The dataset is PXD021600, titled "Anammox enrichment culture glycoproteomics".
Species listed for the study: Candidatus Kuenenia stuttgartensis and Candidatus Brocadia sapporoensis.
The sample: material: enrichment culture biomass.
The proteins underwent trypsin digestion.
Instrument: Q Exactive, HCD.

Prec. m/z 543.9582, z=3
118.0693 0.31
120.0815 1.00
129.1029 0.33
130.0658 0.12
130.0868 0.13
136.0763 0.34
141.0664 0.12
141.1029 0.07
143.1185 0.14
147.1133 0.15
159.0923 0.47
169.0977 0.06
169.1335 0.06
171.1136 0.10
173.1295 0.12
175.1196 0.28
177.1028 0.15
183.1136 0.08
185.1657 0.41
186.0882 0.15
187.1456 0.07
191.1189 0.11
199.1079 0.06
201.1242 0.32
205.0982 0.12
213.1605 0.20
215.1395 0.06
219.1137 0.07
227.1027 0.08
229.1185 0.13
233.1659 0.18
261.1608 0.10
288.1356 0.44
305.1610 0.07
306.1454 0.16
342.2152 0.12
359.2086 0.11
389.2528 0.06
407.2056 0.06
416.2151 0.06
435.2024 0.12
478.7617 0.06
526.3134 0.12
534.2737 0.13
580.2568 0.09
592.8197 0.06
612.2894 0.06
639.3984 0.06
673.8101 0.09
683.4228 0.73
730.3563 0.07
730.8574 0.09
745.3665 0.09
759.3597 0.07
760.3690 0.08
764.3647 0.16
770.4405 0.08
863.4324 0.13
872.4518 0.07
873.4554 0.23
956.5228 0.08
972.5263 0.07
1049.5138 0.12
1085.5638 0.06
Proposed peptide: GGAFLVEWMIHNKK - 0.99
Mods: none | Elemental formula: C76H116N20O18S | Calculated mass: 1628.8497 Da | Precursor error: +1.9 ppm | Bond coverage: 9 of 13 | Neutral mass: 1628.853 Da | Order not shown by the fragments: G1-A3, F4-L5, N12-K13
Peak identities: 120.08 imm(F), 129.10 y1-H2O, 130.09 y1-NH3, 147.11 y1, 159.09 imm(W), 186.09 b3, 389.25 y3, 478.76 y7(2+), 526.31 y4, 592.82 y9(2+), 639.40 y5, 770.44 y6, 956.52 y7, 1085.56 y8